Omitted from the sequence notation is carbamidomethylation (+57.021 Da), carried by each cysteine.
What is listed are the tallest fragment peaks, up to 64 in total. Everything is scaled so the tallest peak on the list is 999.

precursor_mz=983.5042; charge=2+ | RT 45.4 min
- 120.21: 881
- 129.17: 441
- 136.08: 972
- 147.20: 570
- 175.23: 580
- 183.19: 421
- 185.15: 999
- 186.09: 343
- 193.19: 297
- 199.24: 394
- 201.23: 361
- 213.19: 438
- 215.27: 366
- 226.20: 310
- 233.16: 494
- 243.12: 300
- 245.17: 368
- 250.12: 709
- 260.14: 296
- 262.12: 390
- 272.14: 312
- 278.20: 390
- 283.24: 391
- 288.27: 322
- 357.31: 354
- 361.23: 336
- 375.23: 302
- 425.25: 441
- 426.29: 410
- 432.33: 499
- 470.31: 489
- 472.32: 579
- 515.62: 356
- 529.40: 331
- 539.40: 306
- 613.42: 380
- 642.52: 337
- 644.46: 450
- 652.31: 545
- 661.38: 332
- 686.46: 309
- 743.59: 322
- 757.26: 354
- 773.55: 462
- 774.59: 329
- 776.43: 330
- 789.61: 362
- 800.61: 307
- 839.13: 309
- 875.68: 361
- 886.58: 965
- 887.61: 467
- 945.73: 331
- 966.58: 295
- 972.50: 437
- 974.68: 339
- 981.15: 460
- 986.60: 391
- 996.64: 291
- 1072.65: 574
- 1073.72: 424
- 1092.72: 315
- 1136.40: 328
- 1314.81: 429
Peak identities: y1 175.23, y2 288.27, y5 644.46, y6 773.55, y7 886.58, y9 1072.65, y11 1314.81, b2 278.20, b3 425.25, b4 539.40, b5 652.31, b2-18 260.14, a2 250.12, precursor-18(2+) 974.68, Imm-F 120.21, Imm-Y 136.08, y7 isotope 887.61, y9 isotope 1073.72
Suggested sequence: NYFNLNQSVLEQEVIR - confident
Modified residues: none
Elemental formula: C87H136N24O28
Calculated monoisotopic mass: 1964.9956 Da
Cleavages seen: 10 of 15
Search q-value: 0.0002
Neutral mass: 1964.994 Da

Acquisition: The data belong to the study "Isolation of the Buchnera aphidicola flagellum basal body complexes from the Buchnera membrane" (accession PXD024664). The sample was taken from Buchnera aphidicola str. APS (Acyrthosiphon pisum). Tests a procedure to isolate flagellum basal body complexes from the membrane of the aphid endosymbiont Buchnera aphidicola. Samples were taken at five successive purification steps (lysate, pH 10, first spin, third spin, final pellet) and analysed by proteomics to follow the enrichment of flagellum-related proteins. Experimental condition: strain: APS (symbiont of Acyrthosiphon pisum); material: Buchnera cells isolated from pea aphids; host: Acyrthosiphon pisum line LSR1, 4th instar. Protease used: trypsin. The experiment used Orbitrap Fusion as its mass spectrometer. Fragment masses are of low resolution, good to about 0.5 m/z.